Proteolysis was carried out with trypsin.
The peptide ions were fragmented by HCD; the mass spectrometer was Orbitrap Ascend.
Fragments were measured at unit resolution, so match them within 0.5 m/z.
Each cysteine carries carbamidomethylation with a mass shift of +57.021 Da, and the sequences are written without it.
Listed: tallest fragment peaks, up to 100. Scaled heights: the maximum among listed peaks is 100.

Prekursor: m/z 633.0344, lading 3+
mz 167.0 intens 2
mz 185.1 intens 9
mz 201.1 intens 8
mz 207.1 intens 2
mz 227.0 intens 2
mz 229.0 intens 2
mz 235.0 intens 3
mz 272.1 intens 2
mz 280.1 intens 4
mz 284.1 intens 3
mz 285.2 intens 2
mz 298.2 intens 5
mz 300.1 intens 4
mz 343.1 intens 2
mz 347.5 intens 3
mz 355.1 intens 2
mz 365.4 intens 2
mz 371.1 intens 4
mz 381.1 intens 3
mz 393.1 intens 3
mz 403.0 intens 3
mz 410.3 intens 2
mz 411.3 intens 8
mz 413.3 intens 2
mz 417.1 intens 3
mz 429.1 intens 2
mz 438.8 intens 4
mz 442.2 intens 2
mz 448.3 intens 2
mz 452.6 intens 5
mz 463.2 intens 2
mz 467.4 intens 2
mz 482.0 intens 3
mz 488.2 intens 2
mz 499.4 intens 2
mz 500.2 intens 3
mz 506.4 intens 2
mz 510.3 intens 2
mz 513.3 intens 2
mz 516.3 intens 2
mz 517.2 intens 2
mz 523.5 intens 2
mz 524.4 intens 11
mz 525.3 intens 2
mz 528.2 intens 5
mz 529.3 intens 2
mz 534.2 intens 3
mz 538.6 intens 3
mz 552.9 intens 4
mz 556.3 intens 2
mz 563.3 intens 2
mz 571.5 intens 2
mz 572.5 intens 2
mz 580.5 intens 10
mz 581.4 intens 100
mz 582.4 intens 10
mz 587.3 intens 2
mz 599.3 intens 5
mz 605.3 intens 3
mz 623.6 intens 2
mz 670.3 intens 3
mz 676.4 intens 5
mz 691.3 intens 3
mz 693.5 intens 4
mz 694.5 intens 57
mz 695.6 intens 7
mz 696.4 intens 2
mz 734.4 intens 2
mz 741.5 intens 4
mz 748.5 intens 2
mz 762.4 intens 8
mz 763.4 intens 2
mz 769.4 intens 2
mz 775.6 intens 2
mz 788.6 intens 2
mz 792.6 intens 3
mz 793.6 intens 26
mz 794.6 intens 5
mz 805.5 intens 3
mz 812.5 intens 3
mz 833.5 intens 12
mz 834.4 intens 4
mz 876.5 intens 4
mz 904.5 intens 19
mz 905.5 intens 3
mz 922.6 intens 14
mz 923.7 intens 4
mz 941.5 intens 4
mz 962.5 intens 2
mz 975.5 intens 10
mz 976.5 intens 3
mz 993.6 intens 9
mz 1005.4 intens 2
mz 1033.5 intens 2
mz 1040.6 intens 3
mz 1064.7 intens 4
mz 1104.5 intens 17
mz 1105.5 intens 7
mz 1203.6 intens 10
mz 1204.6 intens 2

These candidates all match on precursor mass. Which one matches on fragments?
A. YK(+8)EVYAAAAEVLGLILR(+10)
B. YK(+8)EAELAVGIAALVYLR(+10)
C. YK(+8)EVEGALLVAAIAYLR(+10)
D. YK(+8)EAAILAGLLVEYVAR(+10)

A fits best.

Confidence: confident
Identified fragments:
  185.1 y1
  298.2 y2
  411.3 y3
  524.4 y4
  581.4 y5
  694.5 y6
  793.6 y7
  922.6 y8
  993.6 y9
  1064.7 y10
  300.1 b2
  429.1 b3
  528.2 b4
  691.3 b5
  762.4 b6
  833.5 b7
  904.5 b8
  975.5 b9
  1104.5 b10
  552.9 b10++
  1203.6 b11
  510.3 b4-H2O
  525.3 y4 isotope
  529.3 b4 isotope
  582.4 y5 isotope
  695.6 y6 isotope
  763.4 b6 isotope
  794.6 y7 isotope
  834.4 b7 isotope
  905.5 b8 isotope
  923.7 y8 isotope
  976.5 b9 isotope
  1105.5 b10 isotope
  1204.6 b11 isotope